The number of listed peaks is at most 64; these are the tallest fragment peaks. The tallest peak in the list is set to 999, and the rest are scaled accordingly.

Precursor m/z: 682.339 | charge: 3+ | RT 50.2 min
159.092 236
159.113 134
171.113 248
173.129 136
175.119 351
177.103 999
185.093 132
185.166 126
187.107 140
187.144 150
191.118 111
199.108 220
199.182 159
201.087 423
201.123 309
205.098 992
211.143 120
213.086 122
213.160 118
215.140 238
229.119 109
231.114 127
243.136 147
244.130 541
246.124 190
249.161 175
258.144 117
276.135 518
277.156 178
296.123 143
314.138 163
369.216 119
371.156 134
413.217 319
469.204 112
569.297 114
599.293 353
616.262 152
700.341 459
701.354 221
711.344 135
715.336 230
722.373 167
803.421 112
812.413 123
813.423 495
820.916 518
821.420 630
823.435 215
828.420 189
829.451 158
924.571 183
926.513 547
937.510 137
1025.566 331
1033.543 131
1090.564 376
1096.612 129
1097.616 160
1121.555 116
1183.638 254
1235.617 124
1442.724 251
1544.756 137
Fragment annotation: 177.10 is a2 | 205.10 is b2 | 821.42 is y15(2+) isotope | 926.51 is y7 | 820.92 is y15(2+) | 276.14 is b3 | 813.42 is y6 | 700.34 is y5 | 201.09 is AE internal | 599.29 is y4 | 1025.57 is y8 | 413.22 is y3 | 1183.64 is y10 | 171.11 is AV internal | 215.14 is LT internal | 159.09 is imm W | 1097.62 is y9 isotope | 187.14 is LT-CO internal | 371.16 is PSEG internal | 185.09 is PS internal | 1096.61 is y9 | 185.17 is VL-CO internal | 812.41 is y15-NH3(2+) | 213.16 is VL internal | 258.14 is y2-H2O
Plausible peptides: {"GFAEPSEGSSAVLLTWHEK": "99%"}
Bonds covered: 11 of 18
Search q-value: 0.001
Order not shown by the fragments: G1-F2, P5-S9, H17-K19

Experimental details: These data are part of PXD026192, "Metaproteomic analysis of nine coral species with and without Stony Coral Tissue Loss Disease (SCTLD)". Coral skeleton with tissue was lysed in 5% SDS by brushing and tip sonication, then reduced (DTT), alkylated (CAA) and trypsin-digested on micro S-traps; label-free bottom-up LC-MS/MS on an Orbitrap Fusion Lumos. Sample details: organism: Pseudodiploria clivosa; material: coral nubbin (tissue with skeleton). Peptides were produced with trypsin as the protease. MS instrument: Orbitrap Fusion Lumos.